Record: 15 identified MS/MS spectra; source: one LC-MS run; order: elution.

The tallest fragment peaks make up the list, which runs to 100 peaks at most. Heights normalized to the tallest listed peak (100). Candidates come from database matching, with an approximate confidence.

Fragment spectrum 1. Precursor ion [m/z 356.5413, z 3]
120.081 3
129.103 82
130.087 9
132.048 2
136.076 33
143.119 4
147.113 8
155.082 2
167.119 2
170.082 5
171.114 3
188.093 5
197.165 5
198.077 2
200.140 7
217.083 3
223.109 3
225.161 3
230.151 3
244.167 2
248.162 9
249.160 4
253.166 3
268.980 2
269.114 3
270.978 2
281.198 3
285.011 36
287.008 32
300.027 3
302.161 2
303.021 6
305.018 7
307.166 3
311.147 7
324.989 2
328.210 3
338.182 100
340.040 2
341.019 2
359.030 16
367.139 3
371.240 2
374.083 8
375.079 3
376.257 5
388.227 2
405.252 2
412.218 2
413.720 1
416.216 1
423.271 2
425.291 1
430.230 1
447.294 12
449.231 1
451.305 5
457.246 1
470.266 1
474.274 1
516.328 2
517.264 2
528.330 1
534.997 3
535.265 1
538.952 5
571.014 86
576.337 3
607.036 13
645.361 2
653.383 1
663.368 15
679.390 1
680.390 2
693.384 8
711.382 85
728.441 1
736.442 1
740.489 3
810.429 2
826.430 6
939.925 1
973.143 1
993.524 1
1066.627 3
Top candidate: KLYSEAKTK - 0.99
Elemental formula: C48H82N12O15
Theoretical neutral mass: 1066.6023 Da
Precursor mass error: -0.2 ppm
From protein: Cytotoxic and regulatory T-cell molecule (CRTAM, O95727)
Location: 363-371
Annotation: y1-18 = 129.103, y1-17 = 130.087, Imm-Y = 136.076, y1 = 147.113, b2-17 = 225.161, y2-18 = 230.151, y2 = 248.162, b5-18^2 = 302.161, y3 = 376.257, b3-17 = 388.227, b3 = 405.252, y7^2 = 413.720, y4 = 447.294, y8^2 = 470.266, b4-18 = 474.274, y5 = 576.337, y6-18 = 645.361, y6 = 663.368, y7 = 826.430

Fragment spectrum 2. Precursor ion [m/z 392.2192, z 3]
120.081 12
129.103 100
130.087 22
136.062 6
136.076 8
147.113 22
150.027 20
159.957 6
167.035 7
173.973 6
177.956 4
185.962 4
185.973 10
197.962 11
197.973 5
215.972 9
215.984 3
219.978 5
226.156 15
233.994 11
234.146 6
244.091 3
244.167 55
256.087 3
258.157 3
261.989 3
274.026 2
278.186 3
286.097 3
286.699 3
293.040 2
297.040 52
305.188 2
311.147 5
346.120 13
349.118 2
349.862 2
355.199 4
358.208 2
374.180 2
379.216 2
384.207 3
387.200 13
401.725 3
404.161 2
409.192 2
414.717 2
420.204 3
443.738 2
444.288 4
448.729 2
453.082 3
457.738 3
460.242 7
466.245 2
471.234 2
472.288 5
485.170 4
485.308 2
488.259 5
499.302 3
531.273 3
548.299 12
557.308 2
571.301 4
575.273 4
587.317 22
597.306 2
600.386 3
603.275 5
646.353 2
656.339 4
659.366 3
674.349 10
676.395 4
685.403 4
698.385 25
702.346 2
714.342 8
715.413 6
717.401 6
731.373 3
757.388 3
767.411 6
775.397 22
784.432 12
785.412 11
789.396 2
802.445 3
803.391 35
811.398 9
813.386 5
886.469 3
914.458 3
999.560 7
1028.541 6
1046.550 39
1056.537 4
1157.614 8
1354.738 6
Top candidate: KTRTLDSEPK - 0.99
Elemental formula: C49H87N15O18
Theoretical neutral mass: 1173.6354 Da
Precursor mass error: +0.4 ppm
From protein: Glutamine synthetase (GLUL, P15104)
Location: 43-52
Annotation: y1-18 = 129.103, y1-17 = 130.087, y1 = 147.113, y2-18 = 226.156, y2 = 244.167, y3-18 = 355.199, b6^2 = 358.208, b7^2 = 401.725, b8-17^2 = 457.738, y4 = 460.242, b8^2 = 466.245, internal TRTL = 472.288, y5 = 575.273, b5 = 600.386, b6-17 = 698.385, b6 = 715.413, b7-18 = 784.432, b7-17 = 785.412, y7 = 789.396, b7 = 802.445, b8-17 = 914.458, b9 = 1028.541, y9 = 1046.550

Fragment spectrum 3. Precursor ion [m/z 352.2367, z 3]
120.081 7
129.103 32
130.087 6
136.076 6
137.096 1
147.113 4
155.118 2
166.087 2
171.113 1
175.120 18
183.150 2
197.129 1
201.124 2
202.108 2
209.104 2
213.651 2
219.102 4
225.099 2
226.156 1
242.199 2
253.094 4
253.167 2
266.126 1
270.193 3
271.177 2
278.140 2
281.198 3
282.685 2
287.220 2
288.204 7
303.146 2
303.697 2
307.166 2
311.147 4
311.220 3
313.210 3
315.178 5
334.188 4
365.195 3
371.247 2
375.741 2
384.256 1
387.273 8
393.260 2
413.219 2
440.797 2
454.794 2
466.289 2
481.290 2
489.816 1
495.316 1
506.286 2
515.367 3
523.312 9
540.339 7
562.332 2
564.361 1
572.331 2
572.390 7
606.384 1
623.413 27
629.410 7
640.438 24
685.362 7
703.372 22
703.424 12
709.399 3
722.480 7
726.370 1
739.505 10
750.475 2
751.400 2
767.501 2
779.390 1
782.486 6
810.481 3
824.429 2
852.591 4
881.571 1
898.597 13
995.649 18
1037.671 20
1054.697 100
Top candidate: IRRNVKLR - 0.90
Elemental formula: C45H87N19O10
Theoretical neutral mass: 1053.6883 Da
Precursor mass error: -0.1 ppm
From protein: Protein C3orf33 (C3orf33, Q6P1S2)
Location: 73-80
Annotation: y1 = 175.120, b3^2 = 213.651, a2 = 242.199, b2-17 = 253.167, b2 = 270.193, y2-17 = 271.177, y2 = 288.204, b6-17^2 = 375.741, b6^2 = 384.256, y6^2 = 393.260, b7^2 = 440.797, y4 = 515.367, b4-17 = 523.312, b4 = 540.339, y5 = 629.410, a6 = 739.505, b6-17 = 750.475, b6 = 767.501, precursor = 1054.697

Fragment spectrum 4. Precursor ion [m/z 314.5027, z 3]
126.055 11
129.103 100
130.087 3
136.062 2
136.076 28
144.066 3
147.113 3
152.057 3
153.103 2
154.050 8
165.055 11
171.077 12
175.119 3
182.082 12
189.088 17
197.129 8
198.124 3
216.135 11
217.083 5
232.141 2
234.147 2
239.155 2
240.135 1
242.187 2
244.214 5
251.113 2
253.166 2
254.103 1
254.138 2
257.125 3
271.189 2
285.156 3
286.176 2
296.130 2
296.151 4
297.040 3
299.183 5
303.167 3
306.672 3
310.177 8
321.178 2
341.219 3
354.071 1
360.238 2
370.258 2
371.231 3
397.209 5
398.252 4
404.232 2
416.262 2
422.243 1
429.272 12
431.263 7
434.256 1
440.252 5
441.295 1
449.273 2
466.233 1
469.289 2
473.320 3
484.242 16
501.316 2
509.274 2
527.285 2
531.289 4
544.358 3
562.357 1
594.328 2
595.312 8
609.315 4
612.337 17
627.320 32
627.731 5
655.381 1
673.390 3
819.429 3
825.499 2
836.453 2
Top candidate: SEIKSSKY - 0.99
Elemental formula: C41H68N10O15
Theoretical neutral mass: 940.4866 Da
Precursor mass error: -0.3 ppm
From protein: Selenide, water dikinase 2 (SEPHS2, Q99611)
Location: 388-395
Annotation: Imm-Y = 136.076, y1 = 182.082, a2 = 189.088, b2 = 217.083, internal KSS-18 = 285.156, internal KSS = 303.167, y5^2 = 306.672, y2 = 310.177, internal EIK = 371.231, y3 = 397.209, internal KSSK = 431.263, b4-18 = 440.252, y4-18 = 466.233, y4 = 484.242, b5-18 = 527.285, y5-18 = 594.328, y5-17 = 595.312, y5 = 612.337, y7-18 = 836.453

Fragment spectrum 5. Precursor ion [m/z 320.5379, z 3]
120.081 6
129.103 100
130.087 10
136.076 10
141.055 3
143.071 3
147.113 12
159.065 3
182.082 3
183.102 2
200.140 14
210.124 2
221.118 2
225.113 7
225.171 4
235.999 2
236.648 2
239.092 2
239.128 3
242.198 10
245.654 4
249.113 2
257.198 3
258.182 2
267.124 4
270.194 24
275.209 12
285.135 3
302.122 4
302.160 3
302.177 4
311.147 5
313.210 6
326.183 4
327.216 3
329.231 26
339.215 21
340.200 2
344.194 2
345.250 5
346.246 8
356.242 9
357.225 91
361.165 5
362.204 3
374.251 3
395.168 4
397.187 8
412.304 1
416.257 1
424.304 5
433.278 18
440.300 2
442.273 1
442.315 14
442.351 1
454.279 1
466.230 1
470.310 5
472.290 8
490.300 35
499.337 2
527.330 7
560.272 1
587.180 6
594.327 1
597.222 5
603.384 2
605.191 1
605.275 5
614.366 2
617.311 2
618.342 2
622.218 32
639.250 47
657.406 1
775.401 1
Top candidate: RISIGSAKK - 0.99
Elemental formula: C41H78N14O12
Theoretical neutral mass: 958.5924 Da
Precursor mass error: -0.5 ppm
From protein: Uncharacterized protein C2orf42 (C2orf42, Q9NWW7)
Location: 402-410
Annotation: y1-18 = 129.103, y1-17 = 130.087, y1 = 147.113, internal AK = 200.140, y5-18^2 = 236.648, a2 = 242.198, y5^2 = 245.654, y2-18 = 257.198, y2-17 = 258.182, b2 = 270.194, y2 = 275.209, a3 = 329.231, b3-18 = 339.215, b3-17 = 340.200, internal GSAK = 344.194, y3 = 346.246, b3 = 357.225, y4 = 433.278, a4 = 442.315, b4 = 470.310, y5-18 = 472.290, y5 = 490.300, a5 = 499.337, b5 = 527.330, y6 = 603.384, b6 = 614.366

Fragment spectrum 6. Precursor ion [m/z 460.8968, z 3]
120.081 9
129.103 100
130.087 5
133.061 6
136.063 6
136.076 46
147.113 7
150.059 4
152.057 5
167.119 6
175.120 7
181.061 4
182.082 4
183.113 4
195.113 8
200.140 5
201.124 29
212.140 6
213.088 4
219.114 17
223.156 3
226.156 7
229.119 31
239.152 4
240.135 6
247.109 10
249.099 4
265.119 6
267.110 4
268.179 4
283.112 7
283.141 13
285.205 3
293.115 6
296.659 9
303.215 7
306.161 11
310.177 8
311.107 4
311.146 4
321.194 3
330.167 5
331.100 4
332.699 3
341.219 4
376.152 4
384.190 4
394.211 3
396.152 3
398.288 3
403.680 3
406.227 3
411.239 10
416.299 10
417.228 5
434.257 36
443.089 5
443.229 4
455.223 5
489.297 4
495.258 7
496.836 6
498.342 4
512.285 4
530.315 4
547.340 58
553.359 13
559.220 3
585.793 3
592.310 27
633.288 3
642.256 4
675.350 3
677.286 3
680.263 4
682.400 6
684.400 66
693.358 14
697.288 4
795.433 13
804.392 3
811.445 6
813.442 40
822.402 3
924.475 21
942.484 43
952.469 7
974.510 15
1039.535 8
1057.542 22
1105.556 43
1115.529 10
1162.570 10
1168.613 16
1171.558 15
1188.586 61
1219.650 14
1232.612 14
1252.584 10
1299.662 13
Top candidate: KM(ox)YEEHLKRM - 0.99
Elemental formula: C59H97N17O17S2
Theoretical neutral mass: 1379.6690 Da
Precursor mass error: -0.3 ppm
From protein: Enhancer of rudimentary homolog (ERH, P84090)
Location: 34-43
Annotation: Imm-Y = 136.076, y1 = 150.059, b2-64 = 212.140, y2 = 306.161, internal EEH = 396.152, internal LKR = 398.288, y3-17 = 417.228, y3 = 434.257, precursor-17^3 = 455.223, y4-17 = 530.315, y4 = 547.340, internal YEEH = 559.220, b5-64 = 633.288, b5-17 = 680.263, y5 = 684.400, b5 = 697.288, y6-18 = 795.433, y6 = 813.442, y7-18 = 924.475, y7 = 942.484, y8 = 1105.556, y9-64 = 1188.586, y9 = 1252.584

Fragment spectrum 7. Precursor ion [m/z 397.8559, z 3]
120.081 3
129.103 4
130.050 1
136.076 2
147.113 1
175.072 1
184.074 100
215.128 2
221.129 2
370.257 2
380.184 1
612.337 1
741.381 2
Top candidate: DSTFESKSYK - 0.90
Elemental formula: C52H78N12O20
Theoretical neutral mass: 1190.5455 Da
Precursor mass error: +0.3 ppm
From protein: Fibrinogen alpha chain (FGA, P02671)
Location: 593-602
Annotation: Imm-F = 120.081, y1-18 = 129.103, Imm-Y = 136.076, y1 = 147.113, a2 = 175.072, y3-17 = 380.184, y5 = 612.337, y6 = 741.381

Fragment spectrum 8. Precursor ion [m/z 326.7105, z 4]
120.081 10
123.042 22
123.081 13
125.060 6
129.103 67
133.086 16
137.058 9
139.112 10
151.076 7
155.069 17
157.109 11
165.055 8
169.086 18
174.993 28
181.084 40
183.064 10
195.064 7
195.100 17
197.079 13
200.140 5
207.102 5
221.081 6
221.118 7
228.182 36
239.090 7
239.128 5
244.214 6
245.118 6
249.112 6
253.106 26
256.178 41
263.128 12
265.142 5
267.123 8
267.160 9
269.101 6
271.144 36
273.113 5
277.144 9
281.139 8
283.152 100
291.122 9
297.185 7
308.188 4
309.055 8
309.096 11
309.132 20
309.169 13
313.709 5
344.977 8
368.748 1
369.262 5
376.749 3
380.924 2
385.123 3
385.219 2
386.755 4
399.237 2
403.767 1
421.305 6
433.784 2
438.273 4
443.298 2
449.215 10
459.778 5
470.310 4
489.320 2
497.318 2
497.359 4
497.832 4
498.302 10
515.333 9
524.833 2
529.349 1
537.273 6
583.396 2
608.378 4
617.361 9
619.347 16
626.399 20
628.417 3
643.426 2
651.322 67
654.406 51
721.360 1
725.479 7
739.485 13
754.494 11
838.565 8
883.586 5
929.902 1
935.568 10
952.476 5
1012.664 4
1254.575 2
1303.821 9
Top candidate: RVLERVLKKY - 0.99
Elemental formula: C60H106N18O14
Theoretical neutral mass: 1302.8136 Da
Precursor mass error: -0.5 ppm
From protein: Protein Niban 2 (NIBAN2, Q96TA1)
Location: 471-480
Annotation: a2 = 228.182, b2 = 256.178, b3 = 369.262, y6^2 = 403.767, b7^2 = 433.784, y3 = 438.273, y7-17^2 = 459.778, a4 = 470.310, b8-17^2 = 489.320, b8^2 = 497.832, b4 = 498.302, y8^2 = 524.833, b5 = 654.406, y7 = 935.568, precursor = 1303.821

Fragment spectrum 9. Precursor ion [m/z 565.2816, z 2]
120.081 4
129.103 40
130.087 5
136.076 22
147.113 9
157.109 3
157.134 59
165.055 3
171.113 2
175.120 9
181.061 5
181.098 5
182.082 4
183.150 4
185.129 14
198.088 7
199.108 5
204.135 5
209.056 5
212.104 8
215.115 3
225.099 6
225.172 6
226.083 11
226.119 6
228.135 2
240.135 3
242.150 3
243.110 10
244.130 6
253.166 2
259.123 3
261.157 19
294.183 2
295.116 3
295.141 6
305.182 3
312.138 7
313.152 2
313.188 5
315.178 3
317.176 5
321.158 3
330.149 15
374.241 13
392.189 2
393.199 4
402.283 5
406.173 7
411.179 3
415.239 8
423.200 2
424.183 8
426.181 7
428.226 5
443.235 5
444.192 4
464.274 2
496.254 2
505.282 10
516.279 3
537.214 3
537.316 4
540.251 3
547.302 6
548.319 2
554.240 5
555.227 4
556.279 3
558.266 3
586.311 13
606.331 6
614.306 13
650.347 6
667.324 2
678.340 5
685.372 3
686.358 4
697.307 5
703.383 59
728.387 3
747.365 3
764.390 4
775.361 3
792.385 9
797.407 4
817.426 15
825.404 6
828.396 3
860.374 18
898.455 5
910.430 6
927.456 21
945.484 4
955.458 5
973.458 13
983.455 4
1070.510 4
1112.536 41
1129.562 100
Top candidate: RLYGGMNYR - 0.90
Elemental formula: C49H76N16O13S
Theoretical neutral mass: 1128.5498 Da
Precursor mass error: -1.1 ppm
From protein: Kelch-like protein 20 (KLHL20, Q9Y2M5)
Location: 582-590
Annotation: Imm-Y = 136.076, y1-18 = 157.109, y1 = 175.120, b2-17 = 253.166, y5-17^2 = 312.138, y2-17 = 321.158, b5 = 547.302, precursor-18^2 = 556.279, a6 = 650.347, b6 = 678.340, y6 = 697.307, a7 = 764.390, b7-17 = 775.361, b7 = 792.385, y7 = 860.374, a8 = 927.456, b8 = 955.458, y8 = 973.458, precursor = 1129.562
Likely also present: AIQNPTMINK [z=2] - y1 = 147.113, b2 = 185.129, y2 = 261.157, b3 = 313.188, y3 = 374.241, y4 = 505.282, y5 = 606.331, y6 = 703.383, y7 = 817.426, y8 = 945.484

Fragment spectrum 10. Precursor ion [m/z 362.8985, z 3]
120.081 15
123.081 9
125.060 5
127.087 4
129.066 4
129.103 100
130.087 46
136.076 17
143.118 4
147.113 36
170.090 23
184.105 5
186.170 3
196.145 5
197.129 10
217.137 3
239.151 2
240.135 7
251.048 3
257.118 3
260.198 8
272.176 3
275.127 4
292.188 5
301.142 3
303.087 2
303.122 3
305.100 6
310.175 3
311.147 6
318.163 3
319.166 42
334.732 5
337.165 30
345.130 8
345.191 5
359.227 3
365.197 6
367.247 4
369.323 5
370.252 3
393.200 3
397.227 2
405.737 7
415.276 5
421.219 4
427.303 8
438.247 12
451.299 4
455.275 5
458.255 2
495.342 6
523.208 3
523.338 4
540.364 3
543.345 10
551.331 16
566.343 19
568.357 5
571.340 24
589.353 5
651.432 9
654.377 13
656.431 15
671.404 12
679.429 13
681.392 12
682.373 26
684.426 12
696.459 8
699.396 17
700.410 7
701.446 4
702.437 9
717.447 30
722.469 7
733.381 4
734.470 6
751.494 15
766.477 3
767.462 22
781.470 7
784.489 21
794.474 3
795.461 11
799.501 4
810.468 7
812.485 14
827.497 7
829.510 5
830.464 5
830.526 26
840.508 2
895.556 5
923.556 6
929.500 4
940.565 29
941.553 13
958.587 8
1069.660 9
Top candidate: KQLGRIMLK - 0.99
Elemental formula: C48H91N15O11S
Theoretical neutral mass: 1085.6743 Da
Precursor mass error: -0.6 ppm
From protein: Small nuclear ribonucleoprotein E (SNRPE, P62304)
Location: 72-80
Annotation: y1-18 = 129.103, y1-17 = 130.087, y1 = 147.113, b2-18 = 239.151, b2-17 = 240.135, y2 = 260.198, b5^2 = 292.188, y6^2 = 359.227, b3 = 370.252, b7-17^2 = 405.737, internal QLGR = 455.275, internal GRIM = 458.255, b5-17 = 566.343, b6-17 = 679.429, b6 = 696.459, y6-17 = 700.410, y6 = 717.447, a7 = 799.501, b7-17 = 810.468, b7 = 827.497, y7 = 830.526, b8-17 = 923.556, b8 = 940.565, y8-17 = 941.553, y8 = 958.587

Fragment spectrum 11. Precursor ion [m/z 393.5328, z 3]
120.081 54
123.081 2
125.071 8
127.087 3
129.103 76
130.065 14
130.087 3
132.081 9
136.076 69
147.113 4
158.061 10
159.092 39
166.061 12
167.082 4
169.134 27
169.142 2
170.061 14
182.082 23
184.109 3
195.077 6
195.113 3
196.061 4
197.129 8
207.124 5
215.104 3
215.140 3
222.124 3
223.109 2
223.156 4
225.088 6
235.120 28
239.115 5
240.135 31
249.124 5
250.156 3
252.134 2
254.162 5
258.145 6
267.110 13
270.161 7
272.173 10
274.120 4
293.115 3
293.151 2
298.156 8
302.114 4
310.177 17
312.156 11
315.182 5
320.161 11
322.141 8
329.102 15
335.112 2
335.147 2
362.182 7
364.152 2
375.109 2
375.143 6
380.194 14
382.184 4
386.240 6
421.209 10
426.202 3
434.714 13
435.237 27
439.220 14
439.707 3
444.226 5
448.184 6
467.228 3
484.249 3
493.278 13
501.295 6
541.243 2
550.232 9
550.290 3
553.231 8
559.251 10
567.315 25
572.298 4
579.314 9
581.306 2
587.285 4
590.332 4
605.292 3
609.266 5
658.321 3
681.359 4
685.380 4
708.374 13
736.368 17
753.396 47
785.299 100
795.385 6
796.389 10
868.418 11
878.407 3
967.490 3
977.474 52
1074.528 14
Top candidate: NPVDWKEKY - 0.99
Elemental formula: C55H79N13O16
Theoretical neutral mass: 1177.5768 Da
Precursor mass error: -0.2 ppm
From protein: Procollagen-lysine,2-oxoglutarate 5-dioxygenase 2 (PLOD2, O00469)
Location: 536-544
Annotation: Imm-Y = 136.076, Imm-W = 159.092, y1 = 182.082, a2 = 184.109, b2-17 = 195.077, y2-17 = 293.151, y2 = 310.177, internal PVD = 312.156, b6-17^2 = 362.182, internal KEK = 386.240, y3-18 = 421.209, b4 = 426.202, y6^2 = 434.714, y3 = 439.220, internal WKE = 444.226, y7^2 = 484.249, y4-17 = 550.290, internal DWKE = 559.251, y4 = 567.315, y5-17 = 736.368, y5 = 753.396, y6 = 868.418, y7 = 967.490

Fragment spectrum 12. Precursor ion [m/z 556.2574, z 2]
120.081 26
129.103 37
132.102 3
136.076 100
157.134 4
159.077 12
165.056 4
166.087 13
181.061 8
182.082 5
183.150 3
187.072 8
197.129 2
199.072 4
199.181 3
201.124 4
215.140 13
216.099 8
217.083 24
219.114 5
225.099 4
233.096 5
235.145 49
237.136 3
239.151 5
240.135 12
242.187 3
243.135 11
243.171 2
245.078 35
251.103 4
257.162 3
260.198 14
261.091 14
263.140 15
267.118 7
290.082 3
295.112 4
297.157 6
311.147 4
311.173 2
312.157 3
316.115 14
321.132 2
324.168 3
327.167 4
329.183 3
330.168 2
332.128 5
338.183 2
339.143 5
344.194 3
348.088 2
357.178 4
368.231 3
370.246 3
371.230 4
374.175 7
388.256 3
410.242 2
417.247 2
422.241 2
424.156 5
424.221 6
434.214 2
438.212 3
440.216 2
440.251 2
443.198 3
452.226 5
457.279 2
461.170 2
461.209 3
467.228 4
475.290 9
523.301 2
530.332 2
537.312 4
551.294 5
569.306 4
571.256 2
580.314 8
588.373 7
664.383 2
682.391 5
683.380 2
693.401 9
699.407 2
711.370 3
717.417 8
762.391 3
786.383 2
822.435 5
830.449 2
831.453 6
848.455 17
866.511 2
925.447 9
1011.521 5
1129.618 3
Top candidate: DACELIERY - 0.99
Elemental formula: C47H74N12O17S
Theoretical neutral mass: 1110.5016 Da
Precursor mass error: -1.2 ppm
From protein: Translation machinery-associated protein 16 (TMA16, Q96EY4)
Location: 73-81
Annotation: Imm-Y = 136.076, a2 = 159.077, y1 = 182.082, b2 = 187.072, b3 = 290.082, y2 = 338.183, y3 = 467.228, y4 = 580.314, y5 = 693.401, y6 = 822.435, y7 = 925.447

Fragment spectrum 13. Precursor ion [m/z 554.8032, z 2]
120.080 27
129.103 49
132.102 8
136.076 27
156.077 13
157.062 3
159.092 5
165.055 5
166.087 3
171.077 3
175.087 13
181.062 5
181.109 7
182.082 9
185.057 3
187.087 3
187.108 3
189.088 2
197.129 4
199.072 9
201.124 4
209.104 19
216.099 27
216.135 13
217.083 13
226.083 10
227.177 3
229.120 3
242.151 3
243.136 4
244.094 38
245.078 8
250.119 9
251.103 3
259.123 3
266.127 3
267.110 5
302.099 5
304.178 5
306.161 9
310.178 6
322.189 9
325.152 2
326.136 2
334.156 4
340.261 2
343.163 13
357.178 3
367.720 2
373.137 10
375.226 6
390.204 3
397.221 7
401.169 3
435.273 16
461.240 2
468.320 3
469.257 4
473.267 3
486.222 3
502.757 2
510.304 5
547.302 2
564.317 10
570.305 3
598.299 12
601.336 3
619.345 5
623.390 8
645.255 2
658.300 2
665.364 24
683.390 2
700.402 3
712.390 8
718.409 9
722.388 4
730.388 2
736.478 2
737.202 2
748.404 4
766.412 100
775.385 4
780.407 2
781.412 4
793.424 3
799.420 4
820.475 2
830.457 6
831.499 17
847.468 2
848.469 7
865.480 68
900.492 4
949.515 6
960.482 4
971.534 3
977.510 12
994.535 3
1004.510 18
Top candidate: DEQILLLQH - 0.90
Elemental formula: C49H81N13O16
Theoretical neutral mass: 1107.5924 Da
Precursor mass error: -0.5 ppm
From protein: PALM2-AKAP2 fusion protein (PALM2AKAP2, Q9Y2D5)
Location: 32-40
Annotation: y1 = 156.077, a2 = 217.083, b2 = 245.078, y2-18 = 266.127, y2-17 = 267.110, b3 = 373.137, y3 = 397.221, b4 = 486.222, y4 = 510.304, y5 = 623.390, b6 = 712.390, y6 = 736.478

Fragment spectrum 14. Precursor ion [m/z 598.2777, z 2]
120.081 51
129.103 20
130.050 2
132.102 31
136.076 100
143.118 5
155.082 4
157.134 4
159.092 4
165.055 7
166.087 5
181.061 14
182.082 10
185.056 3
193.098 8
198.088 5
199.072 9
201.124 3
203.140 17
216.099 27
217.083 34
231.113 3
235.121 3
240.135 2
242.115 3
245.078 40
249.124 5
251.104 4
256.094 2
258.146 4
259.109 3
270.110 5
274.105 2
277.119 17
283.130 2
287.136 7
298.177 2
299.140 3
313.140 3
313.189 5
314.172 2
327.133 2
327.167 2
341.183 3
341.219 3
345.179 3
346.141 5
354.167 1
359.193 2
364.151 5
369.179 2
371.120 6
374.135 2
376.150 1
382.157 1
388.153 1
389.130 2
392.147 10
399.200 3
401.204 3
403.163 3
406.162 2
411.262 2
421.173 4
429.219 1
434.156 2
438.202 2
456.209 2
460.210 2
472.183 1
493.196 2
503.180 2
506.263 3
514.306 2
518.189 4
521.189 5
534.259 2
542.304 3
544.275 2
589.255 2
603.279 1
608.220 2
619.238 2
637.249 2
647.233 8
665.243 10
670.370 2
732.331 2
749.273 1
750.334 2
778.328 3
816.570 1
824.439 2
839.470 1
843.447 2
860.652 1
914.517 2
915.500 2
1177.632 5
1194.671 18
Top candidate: DEFESGISQAL - 0.99
Elemental formula: C51H78N12O21
Theoretical neutral mass: 1194.5404 Da
Precursor mass error: +0.3 ppm
From protein: Small ribosomal subunit protein eS7 (RPS7, P62081)
Location: 17-27
Annotation: Imm-F = 120.081, y1 = 132.102, y2 = 203.140, a2 = 217.083, internal SGI-18 = 240.135, b2 = 245.078, internal ESG-18 = 256.094, internal SGI = 258.146, internal ESG = 274.105, internal SQA = 287.136, y3-18 = 313.189, y3-17 = 314.172, internal SGIS = 345.179, a3 = 364.151, b3-18 = 374.135, internal EFE-18 = 388.153, b3 = 392.147, y4-17 = 401.204, internal EFE = 406.162, internal FESG = 421.173, a4 = 493.196, b4-18 = 503.180, b4 = 521.189, b5 = 608.220, a6 = 637.249, b6-18 = 647.233, b6 = 665.243, a7 = 750.334, b7 = 778.328

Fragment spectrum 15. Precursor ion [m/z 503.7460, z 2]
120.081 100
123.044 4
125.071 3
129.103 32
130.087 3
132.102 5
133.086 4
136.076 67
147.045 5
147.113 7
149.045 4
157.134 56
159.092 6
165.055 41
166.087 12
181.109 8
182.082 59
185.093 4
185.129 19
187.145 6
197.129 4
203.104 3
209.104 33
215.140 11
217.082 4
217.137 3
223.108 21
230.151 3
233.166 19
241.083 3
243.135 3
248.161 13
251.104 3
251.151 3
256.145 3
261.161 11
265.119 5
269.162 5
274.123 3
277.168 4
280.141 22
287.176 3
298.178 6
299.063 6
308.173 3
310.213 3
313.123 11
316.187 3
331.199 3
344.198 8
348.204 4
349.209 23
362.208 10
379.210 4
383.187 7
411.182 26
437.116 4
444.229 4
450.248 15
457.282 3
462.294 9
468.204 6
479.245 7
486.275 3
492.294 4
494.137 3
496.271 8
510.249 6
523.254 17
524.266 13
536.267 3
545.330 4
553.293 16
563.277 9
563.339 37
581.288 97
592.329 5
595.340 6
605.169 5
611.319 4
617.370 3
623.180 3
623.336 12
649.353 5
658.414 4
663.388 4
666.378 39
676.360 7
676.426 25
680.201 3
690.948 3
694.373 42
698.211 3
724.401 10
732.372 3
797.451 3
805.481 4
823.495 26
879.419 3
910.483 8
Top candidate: HAAMLGLMY - 0.99
Elemental formula: C45H71N11O11S2
Theoretical neutral mass: 1005.4776 Da
Precursor mass error: -0.1 ppm
From protein: Dolichyl-diphosphooligosaccharide--protein glycosyltransferase subunit 2 (RPN2, P04844)
Location: 583-591
Annotation: Imm-Y = 136.076, a2 = 181.109, y1 = 182.082, b2 = 209.104, internal AAM = 274.123, b3 = 280.141, y2 = 313.123, a4 = 383.187, b4 = 411.182, a5 = 496.271, b5 = 524.266, a6 = 553.293, b6-18 = 563.277, b6 = 581.288, a7 = 666.378, b7-18 = 676.360, b7 = 694.373

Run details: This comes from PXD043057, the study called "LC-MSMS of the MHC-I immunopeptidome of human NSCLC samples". The sample was sourced from Homo sapiens. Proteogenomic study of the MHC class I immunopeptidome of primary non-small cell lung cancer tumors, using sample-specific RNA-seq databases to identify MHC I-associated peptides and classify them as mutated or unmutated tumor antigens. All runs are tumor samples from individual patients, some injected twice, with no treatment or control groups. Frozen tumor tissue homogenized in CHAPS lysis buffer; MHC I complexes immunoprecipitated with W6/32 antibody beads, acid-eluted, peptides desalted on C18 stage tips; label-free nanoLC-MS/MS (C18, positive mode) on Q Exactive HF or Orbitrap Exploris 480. Recorded for this sample: material: lung tumor tissue; clinical group: non-small cell lung carcinoma; extract: MHC class I immunoprecipitation (W6/32), eluted peptides. Which protease was used? None; the peptides were measured undigested.